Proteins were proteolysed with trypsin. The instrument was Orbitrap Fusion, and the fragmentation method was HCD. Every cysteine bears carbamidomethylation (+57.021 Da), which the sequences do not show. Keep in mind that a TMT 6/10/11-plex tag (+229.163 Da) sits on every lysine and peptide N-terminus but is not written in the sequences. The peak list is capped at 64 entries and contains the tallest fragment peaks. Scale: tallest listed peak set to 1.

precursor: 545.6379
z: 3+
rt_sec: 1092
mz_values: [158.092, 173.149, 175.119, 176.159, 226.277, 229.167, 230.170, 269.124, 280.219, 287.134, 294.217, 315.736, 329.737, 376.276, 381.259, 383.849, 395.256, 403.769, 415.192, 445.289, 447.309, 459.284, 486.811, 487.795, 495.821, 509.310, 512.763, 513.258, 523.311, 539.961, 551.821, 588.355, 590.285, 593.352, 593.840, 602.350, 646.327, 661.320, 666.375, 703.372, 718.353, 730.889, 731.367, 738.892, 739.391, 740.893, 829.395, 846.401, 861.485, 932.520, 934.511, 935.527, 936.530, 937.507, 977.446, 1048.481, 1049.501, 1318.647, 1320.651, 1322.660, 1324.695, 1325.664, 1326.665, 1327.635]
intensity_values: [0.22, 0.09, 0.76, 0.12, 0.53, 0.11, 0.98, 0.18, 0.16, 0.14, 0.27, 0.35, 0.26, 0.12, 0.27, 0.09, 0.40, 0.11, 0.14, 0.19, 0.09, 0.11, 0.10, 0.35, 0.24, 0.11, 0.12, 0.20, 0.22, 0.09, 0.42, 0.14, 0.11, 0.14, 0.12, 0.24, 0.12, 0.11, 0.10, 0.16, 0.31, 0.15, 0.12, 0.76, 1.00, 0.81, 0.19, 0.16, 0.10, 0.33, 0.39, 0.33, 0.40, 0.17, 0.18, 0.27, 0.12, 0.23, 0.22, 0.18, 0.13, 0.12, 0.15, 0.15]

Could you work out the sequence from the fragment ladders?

For the precursor at m/z 545.6379 in charge state 3+, the neutral mass is 1633.892 Da.

Stepping through the y ions from the C-terminus, beginning from water plus a proton (19.018):
y1 175.119: +156.101 = R
y? 590.285: +415.166 = a stretch of undetermined residues
y? 661.320: +71.035 = A
y? 718.353: +57.033 = G
y? 846.401: +128.048 = Q
y? 977.446: +131.045 = M
y? 1048.481: +71.035 = A
From the final y ion to the whole peptide (MH+): 586.42 = K(+229.16) with the terminal +229.16

Reading, N- to C-terminus: KAMQGA(415.166 Da)R (unresolved stretches are given as masses).

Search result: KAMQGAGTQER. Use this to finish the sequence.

415.166: GTQE, 415.170 by calculation
Calculated mass 1633.898 Da; observed 1633.892 Da.

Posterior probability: 0.99
Labelled peaks: y1-NH3 158.092, y1 175.119, tag ion 230.170, y2-NH3 287.134, b1++ 294.217, b2++ 329.737, b3++ 395.256, y3-NH3 415.192, b4++ 459.284, b5++ 487.795, b6++ 523.311, p-NH3+++ 539.961, b7++ 551.821, y5 590.285, b8-H2O++ 593.352, b8-NH3++ 593.840, b8++ 602.350, y6 661.320, b9++ 666.375, y7 718.353, b10++ 730.889, y8-NH3 829.395, y8 846.401, y9 977.446, y10 1048.481